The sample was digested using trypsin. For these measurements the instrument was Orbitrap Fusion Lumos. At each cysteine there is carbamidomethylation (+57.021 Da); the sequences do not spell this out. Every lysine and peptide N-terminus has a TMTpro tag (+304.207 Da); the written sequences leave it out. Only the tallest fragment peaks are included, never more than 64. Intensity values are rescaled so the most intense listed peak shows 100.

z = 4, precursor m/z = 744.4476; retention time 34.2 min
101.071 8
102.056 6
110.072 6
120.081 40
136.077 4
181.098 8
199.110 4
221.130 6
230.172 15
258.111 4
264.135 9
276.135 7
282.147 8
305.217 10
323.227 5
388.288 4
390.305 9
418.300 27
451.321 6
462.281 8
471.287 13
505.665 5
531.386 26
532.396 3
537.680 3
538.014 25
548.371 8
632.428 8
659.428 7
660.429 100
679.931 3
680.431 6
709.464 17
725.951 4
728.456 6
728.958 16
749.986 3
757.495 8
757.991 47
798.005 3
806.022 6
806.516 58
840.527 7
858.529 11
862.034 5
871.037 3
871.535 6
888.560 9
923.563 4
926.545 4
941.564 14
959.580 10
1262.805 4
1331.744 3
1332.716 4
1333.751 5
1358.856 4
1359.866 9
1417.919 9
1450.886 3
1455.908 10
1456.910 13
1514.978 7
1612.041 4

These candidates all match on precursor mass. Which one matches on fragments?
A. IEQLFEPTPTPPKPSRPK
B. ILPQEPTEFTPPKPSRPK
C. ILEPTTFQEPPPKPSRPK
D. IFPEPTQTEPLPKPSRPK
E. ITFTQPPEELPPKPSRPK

Chosen: C (ILEPTTFQEPPPKPSRPK).

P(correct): 0.99
Peak assignments: 451.321 y_1 +K; 548.371 y_2 +P; 888.560 y_5 +PSR; 1417.919 y_7 +PK; 709.464 y_7 2+; 1514.978 y_8 +P; 757.991 y_8 2+; 505.665 y_8 3+; 1612.041 y_9 +P; 806.516 y_9 2+; 538.014 y_9 3+; 871.037 y_10 2+ +E; 418.300 b_1 +I; 531.386 b_2 +L; 660.429 b_3 +E; 858.529 b_5 +PT; 959.580 b_6 +T; 871.535 y_5-NH3; 798.005 y_9-NH3 2+; 862.034 y_10-H2O 2+; 926.545 y_11-NH3 2+; 840.527 b_5-H2O; 941.564 b_6-H2O; 390.305 a_1; 632.428 a_3; 181.098 int. PT-H2O; 199.110 int. PT; 258.111 int. QE; 276.135 int. FQ; 101.071 imm(Q); 102.056 imm(E); 120.081 imm(F); 305.217 intact tag